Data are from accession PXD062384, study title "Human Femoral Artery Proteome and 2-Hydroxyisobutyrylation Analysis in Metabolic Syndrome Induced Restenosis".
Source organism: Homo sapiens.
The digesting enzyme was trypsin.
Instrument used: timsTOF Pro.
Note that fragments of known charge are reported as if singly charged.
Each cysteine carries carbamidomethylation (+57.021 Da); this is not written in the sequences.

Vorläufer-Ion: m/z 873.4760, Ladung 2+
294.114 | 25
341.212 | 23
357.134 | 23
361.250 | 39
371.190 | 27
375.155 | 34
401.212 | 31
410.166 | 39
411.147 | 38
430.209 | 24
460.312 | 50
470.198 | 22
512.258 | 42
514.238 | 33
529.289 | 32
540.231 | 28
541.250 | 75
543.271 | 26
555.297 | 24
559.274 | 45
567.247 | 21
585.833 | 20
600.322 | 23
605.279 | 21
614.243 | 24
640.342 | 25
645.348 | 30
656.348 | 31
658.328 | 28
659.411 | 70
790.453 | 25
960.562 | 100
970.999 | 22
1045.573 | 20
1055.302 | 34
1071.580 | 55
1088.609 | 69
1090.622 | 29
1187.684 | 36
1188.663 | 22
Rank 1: STGEALVQGLMGAAVTLK
Conf.: highly likely
Formula: C75H132N20O25S
Calculated monoisotopic mass: 1744.9393 Da
Backbone bonds with an ion: 8 of 17
Protein match: Ubiquinone biosynthesis protein COQ9, mitochondrial (COQ9, O75208)
Taxon: Homo sapiens
Precursor neutral mass: 1744.937 Da
What each peak is:
361.250,y3
460.312,y4
659.411,y7
790.453,y8
960.562,y10
1088.609,y11
1187.684,y12
375.155,b4
559.274,b6
658.328,b7
1071.580,y11-NH3
585.833,y12-NH3^2+
357.134,b4-H2O
640.342,b7-H2O